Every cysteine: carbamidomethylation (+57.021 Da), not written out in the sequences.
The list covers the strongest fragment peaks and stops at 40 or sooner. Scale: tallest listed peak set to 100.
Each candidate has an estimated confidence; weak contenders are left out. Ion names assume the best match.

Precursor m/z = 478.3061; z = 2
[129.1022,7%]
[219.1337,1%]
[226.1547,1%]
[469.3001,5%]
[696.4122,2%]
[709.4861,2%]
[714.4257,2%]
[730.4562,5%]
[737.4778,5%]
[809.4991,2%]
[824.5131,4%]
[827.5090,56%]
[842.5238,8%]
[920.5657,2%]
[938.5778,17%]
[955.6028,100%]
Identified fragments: y2 at 219.13; b2 at 226.15; prec-H2O++ at 469.30; a7 at 709.49; y7 at 730.46; b7 at 737.48; y8-H2O at 809.50; b8 at 824.51; y8 at 827.51; prec at 955.60
ID: KPGRKGISL - 0.60 / KPIKNRSI - 0.40

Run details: Organism(s): Homo sapiens. Recorded for this sample: strain: Jurkat; material: cells; health: T-cell acute lymphoblastic leukemia; treatment: lysis with sodium deoxycholate; dose: 0.25% (w/v); extract: HLA class I immunoprecipitation (W6/32); fraction: pooled odd fractions. Take into account that no protease digestion was applied to these peptides. The mass spectrometer was Orbitrap Fusion Lumos.